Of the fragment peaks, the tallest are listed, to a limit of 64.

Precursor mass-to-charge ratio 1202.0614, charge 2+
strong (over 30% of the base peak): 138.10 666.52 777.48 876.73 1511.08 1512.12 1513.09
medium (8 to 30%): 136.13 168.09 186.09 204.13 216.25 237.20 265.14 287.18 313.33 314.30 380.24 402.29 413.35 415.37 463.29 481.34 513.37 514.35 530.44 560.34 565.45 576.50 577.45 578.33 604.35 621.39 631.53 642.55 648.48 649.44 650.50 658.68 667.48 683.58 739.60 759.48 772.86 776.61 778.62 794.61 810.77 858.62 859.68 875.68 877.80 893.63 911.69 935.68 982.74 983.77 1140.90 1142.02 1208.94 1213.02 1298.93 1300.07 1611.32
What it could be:
1. TYN[+0.9840]TNAQVPDSAGTATAYLC[+57.0215]GVK (95%)
Monoisotopic mass: 2402.1060 Da | Mass error: +0.9 ppm | Bond coverage: 13 of 22 | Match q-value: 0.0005 | Order not shown by the fragments: T1-Y2, N5-A6, P9-D10, S11-A12, G13-T14, L19-K23
Fragment ions: 1511.08 = y15 | 666.52 = b6 | 876.73 = b8-17 | 777.48 = b7-17 | 576.50 = y5 | 739.60 = y6 | 463.29 = y4 or b4-18 | 380.24 = b3 | 649.44 = b6-17 | 877.80 = b8-17 iso1 | 265.14 = b2 | 648.48 = b6-18 | 875.68 = b8-18 | 810.77 = y7 | 1140.90 = y11 | 794.61 = b7 | 893.63 = b8 | 481.34 = b4 | 778.62 = b7-17 iso1 | 237.20 = a2 | 911.69 = y8 | 1142.02 = y11 iso1 | 136.13 = imm. Y | 667.48 = b6 iso1 | 776.61 = b7-18 | 982.74 = y9 | 1298.93 = y13 | 650.50 = b6-17 iso1

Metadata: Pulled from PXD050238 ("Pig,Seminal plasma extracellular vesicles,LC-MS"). The sample analysed here came from Sus scrofa domesticus. Proteomics of seminal plasma extracellular vesicles from boars with extremely high or low sperm motility, to find protein biomarkers related to sperm motility. Twelve boars were studied, six per motility group. Experimental condition: strain: Yorkshire; material: seminal plasma extracellular vesicles; extract: ultracentrifugation-isolated vesicles, urea lysis, FASP trypsin digest. The proteins underwent trypsin digestion. Note that the data were acquired on Orbitrap Fusion with HCD fragmentation. The fragment scans are low resolution (about ±0.5 m/z).